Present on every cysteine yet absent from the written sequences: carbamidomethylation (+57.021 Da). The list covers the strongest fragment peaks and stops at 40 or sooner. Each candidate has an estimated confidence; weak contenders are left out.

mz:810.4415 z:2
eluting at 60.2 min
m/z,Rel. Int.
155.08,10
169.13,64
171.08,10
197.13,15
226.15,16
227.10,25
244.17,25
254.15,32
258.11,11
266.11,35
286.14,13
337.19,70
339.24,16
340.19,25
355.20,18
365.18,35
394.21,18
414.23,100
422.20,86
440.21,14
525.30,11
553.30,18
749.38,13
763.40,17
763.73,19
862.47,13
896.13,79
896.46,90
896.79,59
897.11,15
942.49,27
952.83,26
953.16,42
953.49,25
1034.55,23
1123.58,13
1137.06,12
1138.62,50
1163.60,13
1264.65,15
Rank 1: AAPELPVPTSGPLAGSR (0.60) / PGHGLGAPLSFSRPAR (0.05)
Another sequence also explains some of the peaks.
Neutral mass: 1618.868 Da
Fragment assignments under the best match:
- 942.49: y(10)
- 1138.62: y(12)

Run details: Organism(s): Bos taurus. Experimental condition: material: anterior pituitary; time: 21 weeks of age. The protein sample was treated with trypsin for digestion. Acquisition details: instrument Q Exactive HF, fragmentation HCD.